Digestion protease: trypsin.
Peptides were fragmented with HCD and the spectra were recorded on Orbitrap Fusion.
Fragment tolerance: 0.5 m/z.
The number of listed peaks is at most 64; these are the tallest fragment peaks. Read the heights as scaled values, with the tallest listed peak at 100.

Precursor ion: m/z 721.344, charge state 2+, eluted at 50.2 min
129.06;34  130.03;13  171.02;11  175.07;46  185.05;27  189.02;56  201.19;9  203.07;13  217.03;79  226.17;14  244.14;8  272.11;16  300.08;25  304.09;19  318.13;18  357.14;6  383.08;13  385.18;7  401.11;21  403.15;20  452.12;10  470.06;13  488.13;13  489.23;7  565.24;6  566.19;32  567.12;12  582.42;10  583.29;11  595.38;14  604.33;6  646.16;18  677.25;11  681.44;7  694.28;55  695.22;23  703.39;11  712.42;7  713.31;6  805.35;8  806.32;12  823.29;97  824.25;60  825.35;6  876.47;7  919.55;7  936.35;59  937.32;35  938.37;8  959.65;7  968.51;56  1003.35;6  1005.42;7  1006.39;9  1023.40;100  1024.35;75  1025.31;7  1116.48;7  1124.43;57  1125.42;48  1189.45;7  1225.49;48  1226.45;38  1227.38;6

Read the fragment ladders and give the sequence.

In neutral form, the 2+ precursor at m/z 721.344 has a mass of 1440.673 Da.

Series: y; read from: C-terminus; start: water plus a proton (19.018):
y1 175.07: +156.05 = R
y2 304.09: +129.02 = E
y3 403.15: +99.06 = V
y4 566.19: +163.04 = Y
y5 694.28: +128.09 = K/Q
y6 823.29: +129.01 = E
y7 936.35: +113.06 = L/I
y8 1023.40: +87.05 = S
y9 1124.43: +101.03 = T
y10 1225.49: +101.06 = T
From the last y ion to the intact peptide (MH+): 216.19 = a gap that could be C + L/I, or D + T, or E + S

With a proton (1.007) as the starting point, the b ladder from the N-terminus reads:
b2 217.03: +216.02 = a gap that could be C + L/I, or D + T, or E + S
b3 318.13: +101.10 = T
b(n) 876.47: +558.34 = an open gap

These steps get as far as {216.02}TTSLE(K/Q)YVER, leaving the gaps open. Any L could be I.

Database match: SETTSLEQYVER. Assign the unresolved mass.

The gap of 216.02 is SE, calculated 216.075.
Calculated mass 1440.673 Da; observed 1440.673 Da.

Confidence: confident, 99%
Ion assignments: 175.07 -> y1; 304.09 -> y2; 403.15 -> y3; 566.19 -> y4; 694.28 -> y5; 823.29 -> y6; 936.35 -> y7; 1023.40 -> y8; 1124.43 -> y9; 1225.49 -> y10; 217.03 -> b2; 318.13 -> b3; 876.47 -> b8; 385.18 -> y3-H2O; 677.25 -> y5-NH3; 805.35 -> y6-H2O; 806.32 -> y6-NH3; 1005.42 -> y8-H2O; 1006.39 -> y8-NH3; 604.33 -> y10-H2O²⁺; 300.08 -> b3-H2O; 401.11 -> b4-H2O; 488.13 -> b5-H2O; 189.02 -> a2; 712.42 -> precursor-H2O²⁺; 567.12 -> y4 M+1; 695.22 -> y5 M+1; 824.25 -> y6 M+1; 937.32 -> y7 M+1; 1024.35 -> y8 M+1; 1125.42 -> y9 M+1; 1226.45 -> y10 M+1